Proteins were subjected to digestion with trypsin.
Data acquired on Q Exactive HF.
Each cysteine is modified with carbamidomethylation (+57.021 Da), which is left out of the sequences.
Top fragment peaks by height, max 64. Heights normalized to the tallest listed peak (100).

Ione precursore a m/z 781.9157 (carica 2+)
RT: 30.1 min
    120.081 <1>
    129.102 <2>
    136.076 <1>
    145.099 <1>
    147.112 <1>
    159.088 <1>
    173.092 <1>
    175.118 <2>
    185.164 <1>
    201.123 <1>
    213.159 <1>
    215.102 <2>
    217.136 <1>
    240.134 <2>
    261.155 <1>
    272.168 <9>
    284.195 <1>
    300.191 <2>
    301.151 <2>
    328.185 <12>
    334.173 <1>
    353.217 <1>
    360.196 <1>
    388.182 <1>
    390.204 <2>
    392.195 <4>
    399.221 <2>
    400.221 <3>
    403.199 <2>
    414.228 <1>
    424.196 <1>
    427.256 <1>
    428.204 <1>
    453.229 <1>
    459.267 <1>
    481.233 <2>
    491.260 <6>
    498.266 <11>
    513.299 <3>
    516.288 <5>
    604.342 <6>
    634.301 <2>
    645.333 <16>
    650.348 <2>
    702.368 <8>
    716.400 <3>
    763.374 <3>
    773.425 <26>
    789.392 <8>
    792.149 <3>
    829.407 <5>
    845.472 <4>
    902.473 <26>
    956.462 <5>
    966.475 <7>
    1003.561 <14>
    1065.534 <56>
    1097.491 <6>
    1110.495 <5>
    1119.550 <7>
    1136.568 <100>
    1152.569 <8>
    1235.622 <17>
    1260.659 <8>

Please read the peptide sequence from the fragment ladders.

Precursor (2+) at m/z 781.9157: neutral mass 1561.817 Da.

y ions: C-terminus first, starting mass water plus a proton (19.018):
y1 175.118: +156.100 = R
y2 272.168: +97.050 = P
y4 498.266: +226.098 = a gap, perhaps E + P
y5 645.333: +147.067 = F
y6 773.425: +128.092 = K
y7 902.473: +129.048 = E
y8 1065.534: +163.061 = Y
y9 1136.568: +71.034 = A
Remaining mass between the last y ion and MH+: 426.26 = a gap of unknown composition

b ions: N-terminus first, starting mass one proton (1.007):
b2 215.102: +214.095 = a gap, perhaps D + V
b3 328.185: +113.083 = L/I
b4 427.256: +99.071 = V

These steps get as far as {214.095}LVAYEKF{226.098}PR, leaving the gaps open. Any L could be I.

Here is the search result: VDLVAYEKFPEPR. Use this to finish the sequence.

- VD: calculated 214.095, observed 214.095
- PE: calculated 226.095, observed 226.098
Calculated mass 1561.814 Da; observed 1561.817 Da.

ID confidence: 99%
Fragment matches: 175.12 y(1) | 272.17 y(2) | 498.27 y(4) | 645.33 y(5) | 773.43 y(6) | 902.47 y(7) | 1065.53 y(8) | 1136.57 y(9) | 215.10 b(2) | 328.19 b(3) | 427.26 b(4) | 481.23 y(4)-NH3 | 1119.55 y(9)-NH3 | 300.19 a(3) | 185.16 int. LV-CO | 213.16 int. LV | 284.20 int. LVA | 334.17 int. VAY | 399.22 int. DLVA | 120.08 imm(F) | 136.08 imm(Y)
Another precursor seems to contribute: TAQSGLGTAAVIVMNK, 2+, precursor 780.92. Ions: 147.11 y(1) | 173.09 b(2) | 261.16 y(2) | 301.15 b(3) | 388.18 b(4) | 392.20 y(3) | 491.26 y(4) | 604.34 y(5) | 1003.56 y(10)